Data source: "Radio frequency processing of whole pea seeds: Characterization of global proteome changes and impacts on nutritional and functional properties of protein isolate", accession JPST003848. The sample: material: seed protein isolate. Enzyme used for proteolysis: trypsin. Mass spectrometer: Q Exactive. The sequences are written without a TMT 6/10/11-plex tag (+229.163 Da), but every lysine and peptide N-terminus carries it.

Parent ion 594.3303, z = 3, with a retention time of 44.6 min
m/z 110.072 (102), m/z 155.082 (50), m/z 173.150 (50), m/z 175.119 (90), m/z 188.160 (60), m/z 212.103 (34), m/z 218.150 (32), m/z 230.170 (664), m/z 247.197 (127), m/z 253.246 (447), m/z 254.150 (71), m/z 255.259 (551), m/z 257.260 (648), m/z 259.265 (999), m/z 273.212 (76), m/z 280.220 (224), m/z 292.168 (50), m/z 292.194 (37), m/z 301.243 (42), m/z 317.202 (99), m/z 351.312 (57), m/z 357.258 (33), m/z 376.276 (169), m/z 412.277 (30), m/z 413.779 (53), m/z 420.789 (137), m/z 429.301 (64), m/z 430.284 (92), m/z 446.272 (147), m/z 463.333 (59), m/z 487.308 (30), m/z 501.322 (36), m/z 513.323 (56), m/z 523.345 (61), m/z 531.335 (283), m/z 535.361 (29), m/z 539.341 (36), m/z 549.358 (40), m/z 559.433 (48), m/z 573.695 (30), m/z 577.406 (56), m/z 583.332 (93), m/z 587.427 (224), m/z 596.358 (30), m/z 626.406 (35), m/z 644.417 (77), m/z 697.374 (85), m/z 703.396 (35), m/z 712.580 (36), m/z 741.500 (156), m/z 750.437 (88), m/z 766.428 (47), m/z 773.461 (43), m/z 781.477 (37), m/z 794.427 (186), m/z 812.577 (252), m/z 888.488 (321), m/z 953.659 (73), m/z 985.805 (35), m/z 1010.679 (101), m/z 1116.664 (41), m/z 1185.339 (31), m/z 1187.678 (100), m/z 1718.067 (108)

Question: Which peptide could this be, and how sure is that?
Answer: SLTLEDVPNHGTIR
Conf.: 99%

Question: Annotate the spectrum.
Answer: {"230.170": "intact tag", "888.488": "b6", "531.335": "b3", "794.427": "y7", "446.272": "y4", "110.072": "immonium H", "317.202": "b1", "583.332": "y5", "430.284": "b2", "175.119": "y1", "697.374": "y6", "644.417": "b4", "513.323": "b3-H2O", "292.168": "y5++", "773.461": "b5", "626.406": "b4-H2O", "412.277": "b2-H2O"}